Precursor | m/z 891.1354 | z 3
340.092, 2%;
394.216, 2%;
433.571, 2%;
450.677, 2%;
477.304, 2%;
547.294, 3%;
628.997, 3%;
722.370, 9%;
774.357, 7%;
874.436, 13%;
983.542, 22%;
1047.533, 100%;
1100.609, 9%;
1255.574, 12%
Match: NPSLYAVELINEPLAPEVTLDM[Oxidation]VK [tentative, 60%]
Peak assignments: {"394.216": "b4-18", "722.370": "y6", "874.436": "b8", "983.542": "y9-64", "1047.533": "y9", "1100.609": "b10"}

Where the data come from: Proteolysis: trypsin. Note that the instrument was Q Exactive.